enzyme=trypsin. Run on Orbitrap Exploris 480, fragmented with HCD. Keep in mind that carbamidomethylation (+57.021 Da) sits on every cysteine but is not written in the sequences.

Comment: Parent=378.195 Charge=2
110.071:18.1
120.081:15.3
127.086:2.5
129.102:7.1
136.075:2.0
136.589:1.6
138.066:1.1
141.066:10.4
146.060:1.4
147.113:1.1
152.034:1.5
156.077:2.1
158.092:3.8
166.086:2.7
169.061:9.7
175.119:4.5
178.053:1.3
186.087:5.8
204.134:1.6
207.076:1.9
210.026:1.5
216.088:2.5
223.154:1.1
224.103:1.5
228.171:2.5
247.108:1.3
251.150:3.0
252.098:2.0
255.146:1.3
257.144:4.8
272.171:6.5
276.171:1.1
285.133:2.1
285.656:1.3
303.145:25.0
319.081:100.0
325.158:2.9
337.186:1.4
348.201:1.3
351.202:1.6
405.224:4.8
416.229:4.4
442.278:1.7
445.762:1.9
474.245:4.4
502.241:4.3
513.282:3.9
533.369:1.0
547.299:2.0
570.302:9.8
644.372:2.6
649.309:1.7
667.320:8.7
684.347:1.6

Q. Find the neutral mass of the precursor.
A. With 1.00728 as the proton mass, (m/z − 1.00728) × 2 = 754.375 Da.

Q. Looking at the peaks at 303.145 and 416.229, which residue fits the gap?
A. The gap amounts to 113.084; the matching residue is leucine or isoleucine (L/I) at residue mass 113.084.

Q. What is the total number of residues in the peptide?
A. A total of 7 residues.

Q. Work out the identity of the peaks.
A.
166.086  y1 +F
303.145  y2 +H
416.229  y3 +L
513.282  y4 +P
257.144  y4^2
570.302  y5 +G
285.656  y5^2
684.347  y6 +N
186.087  b2 +AN
285.133  y2-H2O
667.320  y6-NH3
169.061  b2-NH3
158.092  a2
348.201  int(PLH)
405.224  int(GPLH)
110.071  H immonium
120.081  F immonium

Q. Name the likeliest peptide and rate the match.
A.
  ANGPLHF - confident, 99%